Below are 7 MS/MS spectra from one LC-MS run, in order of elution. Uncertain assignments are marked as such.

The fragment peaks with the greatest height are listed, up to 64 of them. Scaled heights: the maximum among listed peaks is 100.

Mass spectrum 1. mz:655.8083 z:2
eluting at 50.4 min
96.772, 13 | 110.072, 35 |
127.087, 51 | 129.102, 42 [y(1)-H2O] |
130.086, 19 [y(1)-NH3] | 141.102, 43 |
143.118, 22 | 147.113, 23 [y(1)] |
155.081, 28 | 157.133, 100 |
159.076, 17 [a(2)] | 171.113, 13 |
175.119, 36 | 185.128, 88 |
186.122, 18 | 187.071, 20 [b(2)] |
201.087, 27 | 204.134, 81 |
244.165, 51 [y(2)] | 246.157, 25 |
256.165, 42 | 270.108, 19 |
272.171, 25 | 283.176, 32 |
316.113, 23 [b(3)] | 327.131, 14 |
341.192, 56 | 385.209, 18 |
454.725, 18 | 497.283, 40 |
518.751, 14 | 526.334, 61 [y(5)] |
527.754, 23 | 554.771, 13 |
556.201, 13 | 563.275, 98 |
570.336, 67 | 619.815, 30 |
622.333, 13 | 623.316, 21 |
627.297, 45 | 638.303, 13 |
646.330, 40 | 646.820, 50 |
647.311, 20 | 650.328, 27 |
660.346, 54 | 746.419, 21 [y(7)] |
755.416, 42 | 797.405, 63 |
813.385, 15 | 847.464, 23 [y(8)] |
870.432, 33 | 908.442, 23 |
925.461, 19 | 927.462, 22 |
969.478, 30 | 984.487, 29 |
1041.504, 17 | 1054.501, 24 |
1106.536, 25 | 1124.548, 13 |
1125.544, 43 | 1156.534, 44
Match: DAEM[+15.9949]TGYPGKPK with an M+1 precursor
Reliability: 90%
Mods: oxidation on M4
Neutral mass: 1309.602 Da (M+1 peak)

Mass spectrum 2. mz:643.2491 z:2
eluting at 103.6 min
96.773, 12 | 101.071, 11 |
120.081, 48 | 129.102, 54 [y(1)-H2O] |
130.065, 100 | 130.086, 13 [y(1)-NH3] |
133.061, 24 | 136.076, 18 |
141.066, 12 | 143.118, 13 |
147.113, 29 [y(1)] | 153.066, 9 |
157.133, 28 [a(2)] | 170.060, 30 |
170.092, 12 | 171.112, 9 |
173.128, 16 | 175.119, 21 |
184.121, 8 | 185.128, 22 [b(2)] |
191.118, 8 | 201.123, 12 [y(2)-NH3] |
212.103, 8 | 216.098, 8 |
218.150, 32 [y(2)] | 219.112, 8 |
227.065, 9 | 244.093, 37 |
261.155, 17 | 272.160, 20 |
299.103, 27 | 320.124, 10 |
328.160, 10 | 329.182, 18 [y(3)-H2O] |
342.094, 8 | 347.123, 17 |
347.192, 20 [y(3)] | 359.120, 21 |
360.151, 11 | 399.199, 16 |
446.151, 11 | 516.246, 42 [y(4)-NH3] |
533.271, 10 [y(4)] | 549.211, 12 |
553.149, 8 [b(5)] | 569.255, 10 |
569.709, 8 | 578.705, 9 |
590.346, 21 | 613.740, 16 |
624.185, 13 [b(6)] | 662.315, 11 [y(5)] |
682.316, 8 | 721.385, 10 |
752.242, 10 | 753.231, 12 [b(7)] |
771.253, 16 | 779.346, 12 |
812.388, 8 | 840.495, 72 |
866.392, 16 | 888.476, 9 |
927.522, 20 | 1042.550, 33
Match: ALEGEAEWEAK and an iron(III) ion in place of three protons (+52.911 Da), position not fixed by the fragments
Reliability: 90%
Neutral mass: 1284.484 Da

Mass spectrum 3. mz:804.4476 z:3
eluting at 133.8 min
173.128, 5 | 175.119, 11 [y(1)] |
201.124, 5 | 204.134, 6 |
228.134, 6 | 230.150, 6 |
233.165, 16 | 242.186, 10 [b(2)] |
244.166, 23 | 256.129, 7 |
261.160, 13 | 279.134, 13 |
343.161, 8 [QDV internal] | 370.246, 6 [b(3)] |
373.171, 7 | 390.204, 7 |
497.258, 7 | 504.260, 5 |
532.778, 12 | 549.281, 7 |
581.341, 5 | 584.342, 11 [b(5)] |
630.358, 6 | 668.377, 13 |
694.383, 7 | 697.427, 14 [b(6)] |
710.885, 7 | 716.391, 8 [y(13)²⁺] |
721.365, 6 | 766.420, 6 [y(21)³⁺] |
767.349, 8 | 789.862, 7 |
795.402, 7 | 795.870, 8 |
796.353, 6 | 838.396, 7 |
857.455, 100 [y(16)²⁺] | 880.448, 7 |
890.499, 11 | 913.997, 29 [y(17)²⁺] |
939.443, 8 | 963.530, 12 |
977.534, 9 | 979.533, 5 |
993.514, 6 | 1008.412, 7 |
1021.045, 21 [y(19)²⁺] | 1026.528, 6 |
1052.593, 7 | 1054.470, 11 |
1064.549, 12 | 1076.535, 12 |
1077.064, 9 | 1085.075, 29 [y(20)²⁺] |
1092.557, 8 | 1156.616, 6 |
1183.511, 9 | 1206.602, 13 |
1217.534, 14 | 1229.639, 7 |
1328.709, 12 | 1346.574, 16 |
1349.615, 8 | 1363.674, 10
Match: LKQDVIPGQPTQLSFTATRPGR with an M+1 precursor
Reliability: 90%
Mods: none
Neutral mass: 2410.321 Da (M+1 peak)

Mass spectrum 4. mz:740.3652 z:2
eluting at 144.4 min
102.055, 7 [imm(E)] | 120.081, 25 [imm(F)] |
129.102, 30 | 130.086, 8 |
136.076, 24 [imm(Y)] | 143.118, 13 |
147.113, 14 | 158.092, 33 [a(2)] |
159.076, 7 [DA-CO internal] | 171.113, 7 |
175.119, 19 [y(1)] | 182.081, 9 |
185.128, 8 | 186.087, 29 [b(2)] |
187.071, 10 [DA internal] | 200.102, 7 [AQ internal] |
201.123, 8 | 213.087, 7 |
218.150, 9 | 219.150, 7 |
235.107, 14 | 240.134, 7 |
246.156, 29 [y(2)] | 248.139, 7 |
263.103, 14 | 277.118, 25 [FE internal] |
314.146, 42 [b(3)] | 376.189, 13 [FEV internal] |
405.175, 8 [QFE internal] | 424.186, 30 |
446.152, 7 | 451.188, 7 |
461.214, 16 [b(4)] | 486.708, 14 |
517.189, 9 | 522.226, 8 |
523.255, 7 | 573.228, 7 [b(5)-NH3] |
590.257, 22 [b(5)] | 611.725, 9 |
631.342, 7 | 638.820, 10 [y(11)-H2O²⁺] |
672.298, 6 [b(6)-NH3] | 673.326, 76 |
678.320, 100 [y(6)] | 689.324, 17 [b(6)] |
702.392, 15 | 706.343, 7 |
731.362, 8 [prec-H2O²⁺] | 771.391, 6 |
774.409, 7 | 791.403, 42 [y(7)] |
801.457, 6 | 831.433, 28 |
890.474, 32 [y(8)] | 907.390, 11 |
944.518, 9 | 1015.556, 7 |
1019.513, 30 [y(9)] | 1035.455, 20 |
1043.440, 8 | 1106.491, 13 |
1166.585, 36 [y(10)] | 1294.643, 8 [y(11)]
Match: [+57.0215]-GAQFEVIPYGDAR
Reliability: 70%
Neutral mass: 1478.716 Da

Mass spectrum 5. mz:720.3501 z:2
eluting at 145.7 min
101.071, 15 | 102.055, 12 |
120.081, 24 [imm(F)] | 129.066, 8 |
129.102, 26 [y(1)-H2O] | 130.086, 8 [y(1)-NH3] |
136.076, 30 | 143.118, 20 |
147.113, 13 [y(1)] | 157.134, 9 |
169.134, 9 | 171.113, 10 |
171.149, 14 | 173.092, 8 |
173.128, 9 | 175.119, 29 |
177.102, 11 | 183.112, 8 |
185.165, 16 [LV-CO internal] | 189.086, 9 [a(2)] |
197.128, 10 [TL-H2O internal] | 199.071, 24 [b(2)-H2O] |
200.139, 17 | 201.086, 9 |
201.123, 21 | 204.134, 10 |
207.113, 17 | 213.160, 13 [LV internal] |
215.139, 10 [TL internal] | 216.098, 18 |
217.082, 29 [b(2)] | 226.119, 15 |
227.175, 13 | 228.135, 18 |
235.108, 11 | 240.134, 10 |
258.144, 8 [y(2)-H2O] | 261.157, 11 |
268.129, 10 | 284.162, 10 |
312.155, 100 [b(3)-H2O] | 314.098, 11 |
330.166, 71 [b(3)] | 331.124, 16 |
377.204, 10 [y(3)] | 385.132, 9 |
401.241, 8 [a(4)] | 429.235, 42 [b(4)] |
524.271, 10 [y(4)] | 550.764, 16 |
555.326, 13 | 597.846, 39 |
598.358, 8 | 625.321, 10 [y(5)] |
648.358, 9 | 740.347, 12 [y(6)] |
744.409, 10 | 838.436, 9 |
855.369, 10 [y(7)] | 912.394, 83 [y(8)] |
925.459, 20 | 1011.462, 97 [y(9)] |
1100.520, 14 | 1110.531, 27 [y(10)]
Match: DTLVVGDDTFTT[+27.9949]K
Reliability: 75%
Alternative assignments: DTLVVGDDTFT[+27.9949]TK, 15%
The fragments leave the site open.
Neutral mass: 1438.686 Da

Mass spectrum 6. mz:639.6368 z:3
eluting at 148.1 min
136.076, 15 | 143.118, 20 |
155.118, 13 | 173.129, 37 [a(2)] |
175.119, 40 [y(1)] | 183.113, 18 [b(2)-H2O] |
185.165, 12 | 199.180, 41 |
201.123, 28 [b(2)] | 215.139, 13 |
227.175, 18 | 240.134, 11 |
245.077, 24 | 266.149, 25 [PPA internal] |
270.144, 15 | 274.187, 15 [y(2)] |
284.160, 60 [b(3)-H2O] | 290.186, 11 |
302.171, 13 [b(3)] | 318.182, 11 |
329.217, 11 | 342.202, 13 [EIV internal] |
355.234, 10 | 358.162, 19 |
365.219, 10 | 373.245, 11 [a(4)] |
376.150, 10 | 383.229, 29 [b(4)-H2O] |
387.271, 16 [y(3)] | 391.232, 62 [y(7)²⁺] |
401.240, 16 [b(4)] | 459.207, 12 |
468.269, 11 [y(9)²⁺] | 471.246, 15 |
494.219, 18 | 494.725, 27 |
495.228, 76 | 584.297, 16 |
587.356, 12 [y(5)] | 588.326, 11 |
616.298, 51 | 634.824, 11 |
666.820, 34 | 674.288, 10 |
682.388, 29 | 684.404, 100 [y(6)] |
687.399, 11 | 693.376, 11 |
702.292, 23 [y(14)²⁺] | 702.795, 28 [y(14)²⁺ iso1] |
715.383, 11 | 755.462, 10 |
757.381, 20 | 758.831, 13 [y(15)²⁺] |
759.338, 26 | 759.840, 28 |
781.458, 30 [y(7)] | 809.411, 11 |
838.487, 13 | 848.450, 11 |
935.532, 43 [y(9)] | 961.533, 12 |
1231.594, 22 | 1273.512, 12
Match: LSTVLGGGEDPGPPAEIVR and an iron(III) ion in place of three protons (+52.911 Da), position not fixed by the fragments
Reliability: 90%
Neutral mass: 1915.889 Da

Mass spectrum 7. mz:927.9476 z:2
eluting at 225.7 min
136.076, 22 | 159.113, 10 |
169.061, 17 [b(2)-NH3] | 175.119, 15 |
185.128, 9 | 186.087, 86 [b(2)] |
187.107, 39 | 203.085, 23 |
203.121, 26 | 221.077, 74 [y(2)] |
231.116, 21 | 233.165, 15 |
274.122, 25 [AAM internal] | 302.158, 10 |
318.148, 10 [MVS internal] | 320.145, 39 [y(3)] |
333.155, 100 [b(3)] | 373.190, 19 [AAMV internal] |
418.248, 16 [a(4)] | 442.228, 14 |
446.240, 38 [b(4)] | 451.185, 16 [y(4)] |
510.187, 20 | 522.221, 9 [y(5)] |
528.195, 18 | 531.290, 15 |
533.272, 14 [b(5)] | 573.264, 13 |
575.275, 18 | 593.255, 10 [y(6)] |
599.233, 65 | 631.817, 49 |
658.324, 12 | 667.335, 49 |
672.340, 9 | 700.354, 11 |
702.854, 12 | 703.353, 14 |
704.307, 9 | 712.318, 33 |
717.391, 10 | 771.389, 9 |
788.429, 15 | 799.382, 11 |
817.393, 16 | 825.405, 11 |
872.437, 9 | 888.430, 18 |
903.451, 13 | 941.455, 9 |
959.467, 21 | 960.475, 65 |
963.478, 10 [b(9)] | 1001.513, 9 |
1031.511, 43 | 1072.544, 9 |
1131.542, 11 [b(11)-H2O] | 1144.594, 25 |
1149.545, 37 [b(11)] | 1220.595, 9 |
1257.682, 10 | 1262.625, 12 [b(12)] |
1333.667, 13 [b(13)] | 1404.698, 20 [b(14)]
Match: GQFISTSEIDALAAMVSD
Reliability: 99%
Mods: none
Neutral mass: 1853.881 Da

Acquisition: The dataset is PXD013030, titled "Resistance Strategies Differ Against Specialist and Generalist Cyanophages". Peptides were generated by digestion with trypsin. The measurements used Q Exactive as the mass spectrometer and HCD for fragmentation.